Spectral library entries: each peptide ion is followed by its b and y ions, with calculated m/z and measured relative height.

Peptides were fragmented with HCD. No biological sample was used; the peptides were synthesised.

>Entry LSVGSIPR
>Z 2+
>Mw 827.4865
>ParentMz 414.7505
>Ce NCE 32
| Mass | Abund | annotation |
| --- | --- | --- |
| 529.309 | 100 | y5 |
| 628.378 | 53 | y6 |
| 715.410 | 44 | y7 |
| 201.123 | 23 | b2 |
| 472.288 | 17 | y4 |
| 175.119 | 15 | y1 |
| 272.172 | 15 | y2 |
| 385.256 | 5 | y3 |

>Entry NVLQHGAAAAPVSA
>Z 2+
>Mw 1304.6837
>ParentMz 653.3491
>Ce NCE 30
| Mass | Abund | annotation |
| --- | --- | --- |
| 933.490 | 100 | b10 |
| 373.208 | 47 | y4 |
| 862.453 | 33 | b9 |
| 177.087 | 32 | y2 |
| 467.249 | 18 | b10^2 |
| 515.775 | 17 | b11^2 |
| 791.416 | 16 | b8 |
| 720.379 | 15 | b7 |
| 1129.611 | 13 | b12 |
| 431.730 | 11 | b9^2 |
| 444.245 | 7 | y5 |
| 214.119 | 6 | b2 |
| 592.320 | 6 | b5 |
| 649.342 | 5 | b6 |
| 396.212 | 3 | b8^2 |
| 276.155 | 2 | y3 |
| 327.203 | 2 | b3 |
| 455.261 | 2 | b4 |
| 565.309 | 2 | b12^2 |
| 1030.543 | 2 | b11 |
| 1092.580 | 2 | y12 |
| 515.282 | 1 | y6 |
| 608.825 | 1 | b13^2 |

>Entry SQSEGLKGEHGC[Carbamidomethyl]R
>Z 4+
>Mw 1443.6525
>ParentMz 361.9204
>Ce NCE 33
| Mass | Abund | annotation |
| --- | --- | --- |
| 392.171 | 100 | y3 |
| 715.294 | 85 | y6 |
| 422.198 | 77 | y7^2 |
| 529.230 | 52 | y4 |
| 507.251 | 46 | y9^2 |
| 175.119 | 38 | y1 |
| 265.119 | 38 | y4^2 |
| 358.151 | 37 | y6^2 |
| 843.389 | 19 | y7 |
| 658.273 | 14 | y5 |
| 338.503 | 12 | y9^3 |
| 216.098 | 10 | b2 |
| 335.150 | 9 | y2 |
| 410.528 | 9 | y11^3 |
| 478.740 | 7 | y8^2 |
| 571.772 | 5 | y10^2 |

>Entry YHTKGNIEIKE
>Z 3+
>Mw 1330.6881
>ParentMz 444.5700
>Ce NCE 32
| Mass | Abund | annotation |
| --- | --- | --- |
| 148.060 | 100 | y1 |
| 301.130 | 97 | b2 |
| 276.155 | 79 | y2 |
| 389.239 | 36 | y3 |
| 518.282 | 25 | y4 |
| 943.463 | 23 | b8 |
| 802.430 | 22 | y7 |
| 516.290 | 16 | y9^2 |
| 584.820 | 15 | y10^2 |
| 701.337 | 15 | b6 |
| 402.177 | 13 | b3 |
| 587.294 | 10 | b5 |
| 814.421 | 10 | b7 |
| 472.235 | 9 | b8^2 |
| 1056.547 | 6 | b9 |
| 316.187 | 4 | y5^2 |

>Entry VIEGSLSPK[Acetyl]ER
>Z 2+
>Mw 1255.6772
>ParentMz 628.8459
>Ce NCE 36
| Mass | Abund | annotation |
| --- | --- | --- |
| 1044.532 | 100 | y9 |
| 915.489 | 70 | y8 |
| 658.352 | 53 | y5 |
| 571.320 | 50 | y4 |
| 213.160 | 30 | b2 |
| 771.436 | 23 | y6 |
| 858.468 | 16 | y7 |
| 175.119 | 13 | y1 |
| 1157.616 | 4 | y10 |
| 304.162 | 3 | y2 |
| 329.680 | 2 | y5^2 |
| 342.202 | 2 | b3 |
| 486.256 | 1 | b5 |

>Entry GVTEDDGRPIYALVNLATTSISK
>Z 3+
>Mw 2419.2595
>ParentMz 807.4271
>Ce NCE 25
| Mass | Abund | annotation |
| --- | --- | --- |
| 934.520 | 100 | y9 |
| 637.804 | 97 | b12^2 |
| 707.393 | 89 | y7 |
| 694.346 | 65 | b13^2 |
| 1033.589 | 49 | y10 |
| 636.356 | 39 | y6 |
| 857.444 | 37 | b16^2 |
| 1274.601 | 36 | b12 |
| 820.477 | 27 | y8 |
| 743.880 | 26 | b14^2 |
| 1387.685 | 24 | b13 |
| 1132.592 | 22 | y21^2 |
| 602.286 | 20 | b11^2 |
| 800.902 | 19 | b15^2 |
| 1017.547 | 18 | y19^2 |
| 1082.068 | 16 | y20^2 |
| 234.145 | 14 | y2 |
| 535.309 | 14 | y5 |
| 1040.501 | 14 | b10 |
| 434.261 | 13 | y4 |
| 830.364 | 11 | b8 |
| 1146.673 | 11 | y11 |
| 258.145 | 9 | b3 |
| 960.033 | 9 | y18^2 |
| 157.097 | 8 | b2 |
| 1203.564 | 8 | b11 |
| 1486.754 | 8 | b14 |
| 892.963 | 6 | b17^2 |
| 902.520 | 6 | y17^2 |
| 147.113 | 5 | y1 |
| 347.229 | 5 | y3 |
| 517.298 | 5 | y10^2 |
| 520.754 | 5 | b10^2 |
| 1217.710 | 5 | y12 |
| 467.764 | 3 | y9^2 |
| 573.840 | 3 | y11^2 |
| 1380.773 | 3 | y13 |
| 387.187 | 2 | b4 |
| 464.212 | 2 | b9^2 |
| 502.214 | 2 | b5 |
| 674.263 | 2 | b7 |
| 795.959 | 2 | y15^2 |
| 874.009 | 2 | y16^2 |
| 943.486 | 2 | b18^2 |
| 1600.797 | 2 | b15 |
| 617.241 | 1 | b6 |

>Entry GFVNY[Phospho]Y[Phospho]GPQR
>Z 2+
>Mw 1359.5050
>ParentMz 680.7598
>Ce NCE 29
| Mass | Abund | annotation |
| --- | --- | --- |
| 1057.354 | 100 | y7 |
| 205.097 | 58 | b2 |
| 943.311 | 58 | y6 |
| 700.281 | 52 | y5 |
| 1058.342 | 47 | b8 |
| 529.181 | 40 | y7^2 |
| 175.119 | 33 | y1 |
| 457.252 | 32 | y4 |
| 578.715 | 30 | y8^2 |
| 304.166 | 20 | b3 |
| 400.230 | 19 | y3 |
| 1156.422 | 15 | y8 |

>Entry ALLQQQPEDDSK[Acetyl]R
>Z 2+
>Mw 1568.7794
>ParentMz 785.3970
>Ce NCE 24
| Mass | Abund | annotation |
| --- | --- | --- |
| 888.406 | 100 | y7 |
| 682.388 | 25 | b6 |
| 1016.464 | 23 | y8 |
| 693.336 | 20 | y11^2 |
| 1144.523 | 20 | y9 |
| 554.330 | 13 | b5 |
| 636.794 | 13 | y10^2 |
| 426.271 | 10 | b4 |
| 185.128 | 8 | b2 |
| 298.213 | 8 | b3 |
| 1272.582 | 7 | y10 |
| 432.257 | 4 | y3 |
| 547.283 | 4 | y4 |
| 662.310 | 4 | y5 |
| 444.707 | 3 | y7^2 |
| 572.765 | 3 | y9^2 |
| 175.119 | 2 | y1 |
| 749.878 | 2 | y12^2 |
| 791.353 | 2 | y6 |
| 345.224 | 1 | y2 |
| 1385.666 | 1 | y11 |

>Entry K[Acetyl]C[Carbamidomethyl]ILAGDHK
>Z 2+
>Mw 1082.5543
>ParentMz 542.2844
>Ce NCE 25
| Mass | Abund | annotation |
| --- | --- | --- |
| 753.425 | 100 | y7 |
| 640.341 | 77 | y6 |
| 331.143 | 72 | b2 |
| 284.172 | 60 | y2 |
| 444.228 | 58 | b3 |
| 527.257 | 57 | y5 |
| 456.220 | 32 | y4 |
| 913.456 | 32 | y8 |
| 800.397 | 29 | b7 |
| 557.312 | 25 | b4 |
| 628.349 | 17 | b5 |
| 937.456 | 16 | b8 |
| 147.113 | 15 | y1 |
| 469.232 | 8 | b8^2 |
| 457.232 | 6 | y8^2 |
| 399.199 | 2 | y3 |

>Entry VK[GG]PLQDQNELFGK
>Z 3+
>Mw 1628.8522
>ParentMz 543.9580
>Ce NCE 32
| Mass | Abund | annotation |
| --- | --- | --- |
| 351.203 | 100 | y3 |
| 204.134 | 87 | y2 |
| 707.372 | 74 | y6 |
| 342.214 | 60 | b2 |
| 552.350 | 55 | b4 |
| 950.458 | 52 | y8 |
| 147.113 | 49 | y1 |
| 593.329 | 42 | y5 |
| 464.287 | 38 | y4 |
| 398.222 | 20 | b6^2 |
| 835.431 | 18 | y7 |
| 1078.516 | 17 | y9 |
| 680.409 | 14 | b5 |

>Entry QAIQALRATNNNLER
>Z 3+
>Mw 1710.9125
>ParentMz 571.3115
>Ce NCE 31
| Mass | Abund | annotation |
| --- | --- | --- |
| 700.374 | 100 | y12^2 |
| 636.344 | 84 | y11^2 |
| 756.916 | 71 | y13^2 |
| 600.826 | 31 | y10^2 |
| 792.434 | 22 | y14^2 |
| 175.119 | 18 | y1 |
| 200.103 | 13 | b2 |
| 313.187 | 13 | b3 |
| 544.284 | 13 | y9^2 |
| 759.374 | 7 | y6 |
| 417.246 | 4 | y3 |
| 531.289 | 4 | y4 |
| 645.331 | 4 | y5 |
| 931.459 | 4 | y8 |
| 304.162 | 2 | y2 |
| 860.422 | 2 | y7 |

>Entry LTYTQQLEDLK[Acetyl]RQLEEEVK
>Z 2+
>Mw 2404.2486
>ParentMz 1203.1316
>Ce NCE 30
| Mass | Abund | annotation |
| --- | --- | --- |
| 1313.742 | 100 | y10 |
| 1096.066 | 97 | y17^2 |
| 504.266 | 90 | y4 |
| 246.181 | 71 | y2 |
| 1080.545 | 66 | b17^2 |
| 633.309 | 62 | y5 |
| 1014.534 | 57 | y16^2 |
| 830.439 | 52 | b13^2 |
| 1772.954 | 51 | b14 |
| 1130.079 | 48 | b18^2 |
| 1092.521 | 47 | b9 |
| 375.224 | 44 | y3 |
| 1146.589 | 44 | y18^2 |
| 479.250 | 27 | b4 |
| 1030.553 | 27 | y8 |
| 147.113 | 26 | y1 |
| 735.367 | 25 | b6 |
| 1428.769 | 23 | y11 |
| 1200.658 | 21 | y9 |
| 1557.812 | 20 | y12 |
| 1016.023 | 19 | b16^2 |
| 1670.896 | 19 | y13 |
| 951.502 | 17 | b15^2 |
| 886.981 | 15 | b14^2 |
| 607.309 | 14 | b5 |

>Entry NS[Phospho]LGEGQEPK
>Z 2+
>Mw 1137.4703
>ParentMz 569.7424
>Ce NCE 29
| Mass | Abund | annotation |
| --- | --- | --- |
| 744.352 | 100 | y7 |
| 244.166 | 29 | y2 |
| 558.288 | 27 | y5 |
| 687.331 | 14 | y6 |
| 857.436 | 14 | y8 |
| 282.049 | 9 | b2 |
| 147.113 | 5 | y1 |
| 373.208 | 5 | y3 |
| 1024.435 | 2 | y9 |

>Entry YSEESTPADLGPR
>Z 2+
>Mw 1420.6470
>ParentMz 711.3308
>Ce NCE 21
| Mass | Abund | annotation |
| --- | --- | --- |
| 725.394 | 100 | y7 |
| 913.474 | 32 | y9 |
| 826.442 | 24 | y8 |
| 509.188 | 23 | b4 |
| 697.268 | 17 | b6 |
| 1042.516 | 15 | y10 |
| 586.283 | 12 | y11^2 |
| 329.193 | 11 | y3 |
| 251.103 | 9 | b2 |
| 380.145 | 8 | b3 |
| 442.277 | 8 | y4 |
| 596.220 | 8 | b5 |
| 1171.559 | 7 | y11 |
| 272.172 | 4 | y2 |
| 629.799 | 4 | y12^2 |
| 557.304 | 3 | y5 |
| 980.384 | 3 | b9 |
| 1093.468 | 3 | b10 |
| 1258.591 | 3 | y12 |
| 363.201 | 2 | y7^2 |
| 628.341 | 2 | y6 |